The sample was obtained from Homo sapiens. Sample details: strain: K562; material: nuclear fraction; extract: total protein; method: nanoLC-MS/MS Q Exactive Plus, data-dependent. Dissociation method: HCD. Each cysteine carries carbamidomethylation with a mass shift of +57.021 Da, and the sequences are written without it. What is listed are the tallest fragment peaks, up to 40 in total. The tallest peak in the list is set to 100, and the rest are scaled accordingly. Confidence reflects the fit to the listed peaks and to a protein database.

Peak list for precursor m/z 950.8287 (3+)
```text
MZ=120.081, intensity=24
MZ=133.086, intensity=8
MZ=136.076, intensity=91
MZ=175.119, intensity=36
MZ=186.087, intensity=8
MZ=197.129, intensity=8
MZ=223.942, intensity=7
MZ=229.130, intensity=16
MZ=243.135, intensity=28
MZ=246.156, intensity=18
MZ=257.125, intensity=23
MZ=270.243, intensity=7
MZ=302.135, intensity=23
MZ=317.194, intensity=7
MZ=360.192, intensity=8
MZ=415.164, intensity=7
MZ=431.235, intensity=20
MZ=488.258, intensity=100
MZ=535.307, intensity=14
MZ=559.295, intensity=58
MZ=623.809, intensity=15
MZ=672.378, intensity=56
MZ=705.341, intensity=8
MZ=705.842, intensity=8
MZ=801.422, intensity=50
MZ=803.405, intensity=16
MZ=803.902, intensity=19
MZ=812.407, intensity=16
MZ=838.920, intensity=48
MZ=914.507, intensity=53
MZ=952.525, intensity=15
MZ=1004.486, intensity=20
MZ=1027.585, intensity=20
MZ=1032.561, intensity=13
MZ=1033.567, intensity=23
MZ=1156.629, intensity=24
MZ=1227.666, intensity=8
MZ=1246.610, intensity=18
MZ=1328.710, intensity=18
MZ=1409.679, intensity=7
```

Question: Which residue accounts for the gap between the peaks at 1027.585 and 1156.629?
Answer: The gap amounts to 129.044; the matching residue is glutamate (E) at residue mass 129.043.

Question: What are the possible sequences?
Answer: GAGAPVYM[Oxidation]AAVLEYLTAEILELAGNAAR, 99%

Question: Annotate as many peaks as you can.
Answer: y1 at 175.12; y2 at 246.16; y3 at 317.19; y4 at 431.24; y5 at 488.26; y6 at 559.30; y7 at 672.38; y8 at 801.42; y9 at 914.51; y10 at 1027.59; y11 at 1156.63; y12 at 1227.67; y13 at 1328.71; b3 at 186.09; b4 at 257.13; b11 at 1004.49; b13 at 1246.61; b14 at 1409.68; y2-NH3 at 229.13; int. PV at 197.13; int. LE at 243.14; int. TAE at 302.14; int. PVY at 360.19; Y immonium at 136.08

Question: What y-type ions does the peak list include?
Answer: y1, y2, y3, y4, y5, y6, y7, y8, y9, y10, y11, y12 and y13.